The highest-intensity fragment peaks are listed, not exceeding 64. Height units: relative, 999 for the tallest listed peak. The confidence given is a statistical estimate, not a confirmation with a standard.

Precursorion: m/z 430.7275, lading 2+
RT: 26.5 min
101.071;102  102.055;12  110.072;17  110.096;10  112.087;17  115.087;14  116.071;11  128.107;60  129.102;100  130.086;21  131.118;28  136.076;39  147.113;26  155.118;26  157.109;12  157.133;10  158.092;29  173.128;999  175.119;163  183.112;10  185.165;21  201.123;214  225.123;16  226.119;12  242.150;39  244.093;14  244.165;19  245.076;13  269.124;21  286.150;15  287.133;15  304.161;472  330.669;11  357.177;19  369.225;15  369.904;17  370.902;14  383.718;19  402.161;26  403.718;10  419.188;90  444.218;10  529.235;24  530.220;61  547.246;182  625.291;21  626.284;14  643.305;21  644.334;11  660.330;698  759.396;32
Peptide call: TVLQDER
Estimated confidence: very strong, 99%
Modified residues: none; Formula: C35H61N11O14; Calculated monoisotopic mass: 859.4399 Da; Error: +0.6 ppm; Explained intensity: 85%; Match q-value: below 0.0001; Precursor neutral mass: 859.440 Da; Order not shown by the fragments: none
Peaks accounted for:
y1+	175.12
y2+	304.16
y3+	419.19
y4+	547.25
y5+	660.33
y5++	330.67
y6+	759.40
b2+	201.12
y1-H2O+	157.11
y1-NH3+	158.09
y2-H2O+	286.15
y2-NH3+	287.13
y3-NH3+	402.16
y4-H2O+	529.24
y4-NH3+	530.22
y5-NH3+	643.31
b2-H2O+	183.11
a2+	173.13
int(LQ)	242.15
int(QD)	244.09
int(DE)	245.08
int(LQD)	357.18
Imm-Q	101.07
Imm-E	102.06
Imm-R-NH3	112.09

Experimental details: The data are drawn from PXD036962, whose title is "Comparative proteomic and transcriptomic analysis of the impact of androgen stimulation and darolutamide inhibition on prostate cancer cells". The material is from Homo sapiens. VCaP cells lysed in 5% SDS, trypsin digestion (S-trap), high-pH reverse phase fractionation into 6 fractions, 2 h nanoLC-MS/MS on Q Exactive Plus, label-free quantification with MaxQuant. Sample details: strain: VCaP; material: prostate cancer cell line. Proteins were subjected to digestion with trypsin. Acquisition details: instrument Q Exactive Plus, fragmentation HCD.